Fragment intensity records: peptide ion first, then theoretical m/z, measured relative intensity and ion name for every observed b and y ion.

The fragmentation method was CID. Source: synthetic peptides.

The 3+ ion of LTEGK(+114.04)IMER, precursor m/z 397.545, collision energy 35
175.119/6.0% "y1"
215.139/26.0% "b2"
218.105/8.0% "y3^2+"
274.647/14.0% "y4^2+"
304.162/35.0% "y2"
322.174/18.0% "b5^2+"
344.182/3.0% "b3"
378.716/68.0% "b6^2+"
401.203/1.0% "b4"
424.226/23.0% "y6^2+"
435.202/100.0% "y3"
444.236/8.0% "b7^2+"
488.748/72.0% "y7^2+"
539.271/100.0% "y8^2+"
548.286/34.0% "y4"
643.341/13.0% "b5"
756.425/4.0% "b6"
847.445/2.0% "y6"

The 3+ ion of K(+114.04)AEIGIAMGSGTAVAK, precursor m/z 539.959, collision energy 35
218.150/9.0% "y2"
245.155/2.0% "y5^2+"
307.169/1.0% "b5^2+"
314.182/3.0% "b2"
317.218/7.0% "y3"
345.693/3.0% "y8^2+"
363.711/13.0% "b6^2+"
388.255/6.0% "y4"
399.229/61.0% "b7^2+"
411.213/28.0% "y9^2+"
443.225/4.0% "b3"
446.731/22.0% "y10^2+"
464.750/100.0% "b8^2+"
489.303/13.0% "y5"
493.260/48.0% "b9^2+"
503.273/11.0% "y11^2+"
531.784/32.0% "y12^2+"
546.325/26.0% "y6"
556.309/7.0% "b4"
565.287/12.0% "b11^2+"
588.326/11.0% "y13^2+"
613.330/12.0% "b5"
615.811/10.0% "b12^2+"
633.357/42.0% "y7"
651.330/17.0% "b13^2+"
652.848/7.0% "y14^2+"
688.366/9.0% "y15^2+"
690.378/97.0% "y8"
700.864/45.0% "b14^2+"
726.414/42.0% "b6"
736.382/18.0% "b15^2+"
797.452/57.0% "b7"
821.419/21.0% "y9"
892.456/5.0% "y10"
928.492/2.0% "b8"

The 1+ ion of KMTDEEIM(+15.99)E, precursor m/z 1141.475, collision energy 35
361.190/1.0% "b3"
408.180/3.0% "y3"
476.217/12.0% "b4"
605.260/9.0% "b5"
666.265/2.0% "y5"
734.303/29.0% "b6"
847.387/100.0% "b7"
882.340/4.0% "y7"
994.422/69.0% "b8"
1013.380/9.0% "y8"

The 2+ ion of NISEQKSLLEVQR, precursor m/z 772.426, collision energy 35
228.134/4.0% "b2"
303.178/6.0% "y2"
315.166/2.0% "b3"
402.246/21.0% "y3"
444.209/3.0% "b4"
486.795/2.0% "y8^2+"
531.289/31.0% "y4"
550.825/6.0% "y9^2+"
571.806/1.0% "b10^2+"
572.267/9.0% "b5"
615.346/4.0% "y10^2+"
644.373/31.0% "y5"
658.862/93.0% "y11^2+"
700.362/5.0% "b6"
715.404/15.0% "y12^2+"
757.457/23.0% "y6"
787.394/6.0% "b7"
844.489/100.0% "y7"
900.479/8.0% "b8"
972.584/40.0% "y8"
1013.563/10.0% "b9"
1100.642/31.0% "y9"
1142.605/11.0% "b10"
1229.685/11.0% "y10"
1241.674/5.0% "b11"
1316.717/25.0% "y11"
1369.732/4.0% "b12"

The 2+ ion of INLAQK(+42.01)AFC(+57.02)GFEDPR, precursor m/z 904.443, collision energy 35
272.172/51.0% "y2"
341.218/7.0% "b3"
387.199/13.0% "y3"
412.255/6.0% "b4"
516.241/12.0% "y4"
540.314/7.0% "b5"
634.790/2.0% "y10^2+"
663.310/14.0% "y5"
698.819/9.0% "y11^2+"
710.420/28.0% "b6"
711.348/4.0% "b12^2+"
720.331/56.0% "y6"
734.338/8.0% "y12^2+"
781.457/34.0% "b7"
790.880/23.0% "y13^2+"
847.901/5.0% "y14^2+"
880.362/62.0% "y7"
928.525/22.0% "b8"
1027.430/86.0% "y8"
1088.556/34.0% "b9"
1098.467/91.0% "y9"
1145.577/10.0% "b10"
1268.573/47.0% "y10"
1292.646/28.0% "b11"
1396.631/27.0% "y11"
1421.688/37.0% "b12"
1467.669/17.0% "y12"
1536.715/100.0% "b13"
1580.753/3.0% "y13"